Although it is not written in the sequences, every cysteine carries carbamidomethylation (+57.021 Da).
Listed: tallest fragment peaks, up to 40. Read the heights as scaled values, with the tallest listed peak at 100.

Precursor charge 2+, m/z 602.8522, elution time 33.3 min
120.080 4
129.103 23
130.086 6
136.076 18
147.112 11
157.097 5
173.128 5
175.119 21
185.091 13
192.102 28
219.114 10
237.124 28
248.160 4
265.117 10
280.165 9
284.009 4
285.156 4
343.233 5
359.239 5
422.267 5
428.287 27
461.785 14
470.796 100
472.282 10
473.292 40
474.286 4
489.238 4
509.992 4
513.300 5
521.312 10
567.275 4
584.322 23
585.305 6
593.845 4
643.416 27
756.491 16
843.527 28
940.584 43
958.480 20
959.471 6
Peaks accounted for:
147.112: y1 +K
428.287: y4 +PLA
643.416: y6 +SK
756.491: y7 +I
843.527: y8 +S
422.267: y8++
940.584: y9 +P
470.796: y9++
521.312: y10++ +T
265.117: b2 +YT
129.103: y1-H2O
130.086: y1-NH3
461.785: y9-H2O++
237.124: a2
593.845: p-H2O++
157.097: internal PS-CO
185.091: internal PS
513.300: internal PSISK
136.076: immonium Y
Peptide: YTPSISKPLAK, firm
Modifications: none | Theoretical neutral mass: 1203.6863 Da | Precursor mass error: +2.9 ppm | Explained intensity: 64% | Cleavages seen: 7 of 10 | Observed mass: 1203.690 Da

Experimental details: The sample derives from Homo sapiens. The spectra were recorded with HCD fragmentation.